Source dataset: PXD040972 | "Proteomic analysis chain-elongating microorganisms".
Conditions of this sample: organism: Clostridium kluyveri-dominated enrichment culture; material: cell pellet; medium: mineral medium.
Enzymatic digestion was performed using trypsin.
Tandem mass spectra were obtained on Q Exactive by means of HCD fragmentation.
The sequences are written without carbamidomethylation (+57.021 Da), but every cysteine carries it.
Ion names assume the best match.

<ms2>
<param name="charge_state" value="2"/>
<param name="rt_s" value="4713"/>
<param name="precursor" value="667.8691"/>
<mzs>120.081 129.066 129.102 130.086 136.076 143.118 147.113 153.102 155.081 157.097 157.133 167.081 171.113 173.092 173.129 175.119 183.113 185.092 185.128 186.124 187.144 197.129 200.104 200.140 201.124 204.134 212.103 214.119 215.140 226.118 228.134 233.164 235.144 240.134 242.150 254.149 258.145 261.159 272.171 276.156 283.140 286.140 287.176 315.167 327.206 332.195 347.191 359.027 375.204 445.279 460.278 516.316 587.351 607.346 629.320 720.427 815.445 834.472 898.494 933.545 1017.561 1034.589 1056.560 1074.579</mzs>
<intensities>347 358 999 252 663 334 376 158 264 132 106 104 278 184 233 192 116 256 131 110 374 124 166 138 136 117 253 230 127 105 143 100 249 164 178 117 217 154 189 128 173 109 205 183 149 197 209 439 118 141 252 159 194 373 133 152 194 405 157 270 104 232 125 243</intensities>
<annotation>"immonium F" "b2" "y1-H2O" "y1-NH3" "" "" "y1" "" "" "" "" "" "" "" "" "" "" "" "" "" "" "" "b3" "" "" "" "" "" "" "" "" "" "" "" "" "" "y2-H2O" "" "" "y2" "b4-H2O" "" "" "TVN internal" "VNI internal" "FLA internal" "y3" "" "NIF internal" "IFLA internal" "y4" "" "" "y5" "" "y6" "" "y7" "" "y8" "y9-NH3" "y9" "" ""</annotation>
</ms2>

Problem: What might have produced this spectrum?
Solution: AGATTVNIFLAEK (confidence 0.99)

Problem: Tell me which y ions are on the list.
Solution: y1, y2, y3, y4, y5, y6, y7, y8 and y9.

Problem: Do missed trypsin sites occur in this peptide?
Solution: Count: 0.

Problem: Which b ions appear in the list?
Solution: b2 and b3.